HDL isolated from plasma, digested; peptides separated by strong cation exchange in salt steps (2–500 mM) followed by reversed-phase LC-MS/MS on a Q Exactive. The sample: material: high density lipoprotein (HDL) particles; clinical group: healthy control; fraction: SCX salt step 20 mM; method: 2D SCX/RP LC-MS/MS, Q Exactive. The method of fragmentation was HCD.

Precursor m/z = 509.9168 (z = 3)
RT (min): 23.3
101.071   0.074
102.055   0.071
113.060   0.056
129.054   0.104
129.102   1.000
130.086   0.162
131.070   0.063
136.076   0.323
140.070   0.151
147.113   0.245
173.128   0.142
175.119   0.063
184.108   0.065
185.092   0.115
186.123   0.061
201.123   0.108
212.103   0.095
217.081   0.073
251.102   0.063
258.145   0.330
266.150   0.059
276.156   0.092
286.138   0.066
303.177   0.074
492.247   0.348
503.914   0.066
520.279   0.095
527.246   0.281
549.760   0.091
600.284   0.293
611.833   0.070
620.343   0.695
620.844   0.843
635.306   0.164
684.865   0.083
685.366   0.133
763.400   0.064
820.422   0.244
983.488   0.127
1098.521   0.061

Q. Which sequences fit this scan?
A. QTVTDYGKDLMEK 99%

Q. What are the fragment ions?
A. 129.102 is y1-H2O, 492.247 is y8++, 258.145 is y2-H2O, 136.076 is imm(Y), 600.284 is y10++, 527.246 is b5-H2O, 147.113 is y1, 820.422 is y7, 635.306 is y5, 130.086 is y1-NH3, 173.128 is int(TV-CO), 983.488 is y8, 201.123 is int(TV), 520.279 is y4, 212.103 is b2-H2O, 276.156 is y2, 549.760 is y9++, 101.071 is a1, 217.081 is int(TD), 102.055 is imm(E), 503.914 is parent-H2O+++, 763.400 is y6, 1098.521 is y9, 186.123 is int(GK)

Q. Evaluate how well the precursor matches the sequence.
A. Against the calculated m/z of 509.9168, the error is -0.1 ppm.

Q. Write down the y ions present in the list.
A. y1, y2, y4, y5, y6, y7, y8, y9 and y10.

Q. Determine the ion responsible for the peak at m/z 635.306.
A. m/z 635.306 is y5: the last 5 residues (DLMEK), charge 1+.

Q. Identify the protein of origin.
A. Apolipoprotein A-II (APOA2, P02652), residues 39 to 51.